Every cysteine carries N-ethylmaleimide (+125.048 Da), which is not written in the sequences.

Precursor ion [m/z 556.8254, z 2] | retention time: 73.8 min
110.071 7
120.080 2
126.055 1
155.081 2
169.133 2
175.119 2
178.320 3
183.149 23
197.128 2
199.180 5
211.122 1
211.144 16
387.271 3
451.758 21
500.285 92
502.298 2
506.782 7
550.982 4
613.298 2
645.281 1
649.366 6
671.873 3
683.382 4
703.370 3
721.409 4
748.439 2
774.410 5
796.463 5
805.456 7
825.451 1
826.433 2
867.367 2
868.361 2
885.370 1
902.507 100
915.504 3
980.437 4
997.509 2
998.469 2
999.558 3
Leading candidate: LPPGVFDIVR
Certainty: 99%
Modifications: none
Precursor error: -2.5 ppm
Intensity explained: 79%
Bond coverage: 8 of 9
Measured neutral mass: 1111.636 Da
Labelled peaks:
Imm-F 120.08
int. PG 155.08
y1 175.12
a2 183.15
b2 211.14
y3 387.27
y8^2 451.76
y9^2 500.29
y4 502.30
int. PPGVFD 613.30
y5 649.37
y6 748.44
y7 805.46
y8 902.51
y9 999.56

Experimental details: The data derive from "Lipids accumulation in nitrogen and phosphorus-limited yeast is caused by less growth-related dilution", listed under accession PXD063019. Organisms in this study: Yarrowia lipolytica and Rhodotorula toruloides. Conditions of this sample: strain: IFO0880; material: cells; method: label-free data-dependent acquisition, Orbitrap Fusion Lumos. Enzyme used for proteolysis: trypsin. Fragmentation | HCD.